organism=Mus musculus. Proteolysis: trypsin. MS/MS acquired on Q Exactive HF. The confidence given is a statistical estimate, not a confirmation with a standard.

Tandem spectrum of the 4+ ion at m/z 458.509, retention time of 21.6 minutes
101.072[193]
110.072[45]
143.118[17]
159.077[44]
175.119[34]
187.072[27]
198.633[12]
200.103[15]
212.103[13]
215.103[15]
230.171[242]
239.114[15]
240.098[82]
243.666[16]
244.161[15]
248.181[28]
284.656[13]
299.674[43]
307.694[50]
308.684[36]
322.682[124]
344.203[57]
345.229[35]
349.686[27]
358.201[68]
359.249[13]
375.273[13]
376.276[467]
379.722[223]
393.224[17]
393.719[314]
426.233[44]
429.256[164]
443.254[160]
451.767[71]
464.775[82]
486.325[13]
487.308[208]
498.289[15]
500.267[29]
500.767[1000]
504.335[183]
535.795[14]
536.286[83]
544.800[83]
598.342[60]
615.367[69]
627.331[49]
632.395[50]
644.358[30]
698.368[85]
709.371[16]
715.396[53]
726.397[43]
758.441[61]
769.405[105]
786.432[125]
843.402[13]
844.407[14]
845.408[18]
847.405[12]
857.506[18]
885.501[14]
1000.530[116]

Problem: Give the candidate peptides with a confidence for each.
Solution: (+229.16)-REEAAVDAQQQK(+229.16)
Estimated confidence: firm

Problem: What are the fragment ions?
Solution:
101.072: immonium Q
159.077: int. DA-CO
187.072: int. DA
200.103: int. AQ
215.103: int. VD
230.171: whole tag
244.161: y2-NH3++
322.682: b3++
349.686: b4-NH3++
358.201: b4++
359.249: y1-NH3
376.276: y1
393.719: b5++
443.254: b6++
486.325: y2-H2O
487.308: y2-NH3
498.289: b2-NH3
500.767: b7++
504.335: y2
536.286: b8++
615.367: y3-NH3
627.331: b3-NH3
632.395: y3
644.358: b3
698.368: b4-NH3
715.396: b4
758.441: a5
769.405: b5-NH3
786.432: b5
857.506: a6
885.501: b6
1000.530: b7

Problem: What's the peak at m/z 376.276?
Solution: m/z: 376.276 | Ion: y1 | Description: the last residue (K), charge 1+

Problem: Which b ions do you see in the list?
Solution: b3, b4, b5, b6, b7 and b8.

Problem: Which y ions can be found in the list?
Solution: y1, y2 and y3.